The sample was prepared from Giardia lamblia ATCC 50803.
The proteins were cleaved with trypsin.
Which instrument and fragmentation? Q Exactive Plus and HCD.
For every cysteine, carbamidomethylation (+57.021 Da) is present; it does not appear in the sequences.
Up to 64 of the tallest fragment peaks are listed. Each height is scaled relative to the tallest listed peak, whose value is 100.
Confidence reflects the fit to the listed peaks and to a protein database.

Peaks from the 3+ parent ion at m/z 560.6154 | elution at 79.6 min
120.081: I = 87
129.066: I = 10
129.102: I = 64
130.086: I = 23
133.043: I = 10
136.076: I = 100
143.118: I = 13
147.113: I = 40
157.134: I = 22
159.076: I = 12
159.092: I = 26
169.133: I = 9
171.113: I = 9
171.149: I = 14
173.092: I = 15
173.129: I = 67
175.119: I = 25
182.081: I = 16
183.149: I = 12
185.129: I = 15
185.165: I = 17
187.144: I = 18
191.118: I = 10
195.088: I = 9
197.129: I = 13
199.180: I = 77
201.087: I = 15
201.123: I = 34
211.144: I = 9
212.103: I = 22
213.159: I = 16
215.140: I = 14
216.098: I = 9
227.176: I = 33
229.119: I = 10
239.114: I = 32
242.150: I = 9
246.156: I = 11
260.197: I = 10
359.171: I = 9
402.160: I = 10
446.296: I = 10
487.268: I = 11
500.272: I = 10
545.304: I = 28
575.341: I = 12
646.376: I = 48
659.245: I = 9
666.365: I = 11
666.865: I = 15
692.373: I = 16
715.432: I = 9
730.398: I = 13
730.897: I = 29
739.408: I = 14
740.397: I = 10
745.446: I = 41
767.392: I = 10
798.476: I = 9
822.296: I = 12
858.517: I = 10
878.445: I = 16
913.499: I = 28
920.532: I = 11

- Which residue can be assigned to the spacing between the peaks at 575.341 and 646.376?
  gap=71.035; residue=alanine (A); residue mass=71.037

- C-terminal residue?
  Residue: lysine (K).

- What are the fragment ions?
  147.113 → y_1
446.296 → y_4
575.341 → y_5
646.376 → y_6
745.446 → y_7
858.517 → y_8
201.087 → b_2
402.160 → b_4
659.245 → b_6
822.296 → b_7
129.102 → y_1-H2O
130.086 → y_1-NH3
215.140 → y_4-NH3^2+
173.092 → a_2
133.043 → C(cam) immonium
136.076 → Y immonium

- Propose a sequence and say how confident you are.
  * AENSPCYLVAESLVK	confident, 99%

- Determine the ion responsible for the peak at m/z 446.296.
  The peak at m/z 446.296 is y_4: the last 4 residues (SLVK), charge 1+.

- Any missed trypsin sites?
  No missed cleavages.